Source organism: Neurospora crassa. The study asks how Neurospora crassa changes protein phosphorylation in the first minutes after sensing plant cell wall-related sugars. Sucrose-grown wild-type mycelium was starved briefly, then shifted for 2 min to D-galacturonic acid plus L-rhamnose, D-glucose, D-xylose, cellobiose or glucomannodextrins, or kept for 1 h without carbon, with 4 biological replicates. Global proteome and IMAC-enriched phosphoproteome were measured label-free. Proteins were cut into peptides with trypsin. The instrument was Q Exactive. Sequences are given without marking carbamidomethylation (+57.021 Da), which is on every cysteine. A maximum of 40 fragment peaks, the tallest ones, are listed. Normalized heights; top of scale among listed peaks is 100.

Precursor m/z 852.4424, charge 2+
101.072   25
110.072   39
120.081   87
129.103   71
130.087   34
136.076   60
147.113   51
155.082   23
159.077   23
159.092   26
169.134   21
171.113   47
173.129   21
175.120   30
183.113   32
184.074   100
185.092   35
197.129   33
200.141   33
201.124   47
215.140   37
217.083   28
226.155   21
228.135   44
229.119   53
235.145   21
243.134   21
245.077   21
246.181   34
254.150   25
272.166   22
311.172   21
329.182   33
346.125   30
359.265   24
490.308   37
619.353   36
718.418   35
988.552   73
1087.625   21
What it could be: {"LGTTDEVGNVVEMLVK": "90%"}
Modified residues: none
Elemental formula: C73H126N18O26S
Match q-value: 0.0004
Neutral mass: 1702.870 Da
Residues the ladder does not order: L1-G2, T3-E6, G8-V10
Labelled peaks: 129.103 y(1)-H2O, 130.087 y(1)-NH3, 147.113 y(1), 171.113 b(2), 246.181 y(2), 254.150 b(3)-H2O, 346.125 int(TDE), 359.265 y(3), 490.308 y(4), 619.353 y(5), 718.418 y(6), 988.552 y(9), 1087.625 y(10)